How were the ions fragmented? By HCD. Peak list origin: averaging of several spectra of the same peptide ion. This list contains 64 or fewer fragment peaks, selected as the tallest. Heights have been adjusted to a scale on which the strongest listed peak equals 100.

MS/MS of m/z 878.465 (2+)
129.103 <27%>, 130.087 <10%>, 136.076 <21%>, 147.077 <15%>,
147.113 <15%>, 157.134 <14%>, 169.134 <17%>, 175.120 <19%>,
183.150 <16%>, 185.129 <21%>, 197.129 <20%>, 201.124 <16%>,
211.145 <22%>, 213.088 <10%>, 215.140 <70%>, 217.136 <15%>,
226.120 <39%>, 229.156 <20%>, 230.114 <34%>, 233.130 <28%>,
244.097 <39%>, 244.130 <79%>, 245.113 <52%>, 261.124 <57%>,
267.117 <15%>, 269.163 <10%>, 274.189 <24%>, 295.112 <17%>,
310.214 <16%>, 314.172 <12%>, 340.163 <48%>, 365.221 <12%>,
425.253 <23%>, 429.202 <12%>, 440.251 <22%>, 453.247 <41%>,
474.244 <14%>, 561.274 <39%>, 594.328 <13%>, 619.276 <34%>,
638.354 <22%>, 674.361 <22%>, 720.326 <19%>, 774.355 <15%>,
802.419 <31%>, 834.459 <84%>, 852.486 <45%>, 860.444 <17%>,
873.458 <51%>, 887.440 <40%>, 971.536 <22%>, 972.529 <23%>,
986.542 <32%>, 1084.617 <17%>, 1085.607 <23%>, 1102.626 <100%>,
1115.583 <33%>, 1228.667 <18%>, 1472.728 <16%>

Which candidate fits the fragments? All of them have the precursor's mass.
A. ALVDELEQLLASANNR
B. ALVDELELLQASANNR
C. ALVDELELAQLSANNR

ALVDELELAQLSANNR, option C.

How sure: firm, 99%
Fragment assignments: a2 at 157.134, y1 at 175.120, b2 at 185.129, int ELA at 314.172, y4 at 474.244, y5 at 561.274, y6 at 674.361, y7 at 802.419, y8 at 873.458, y9 at 986.542, y10 at 1115.583, y11 at 1228.667, y13 at 1472.728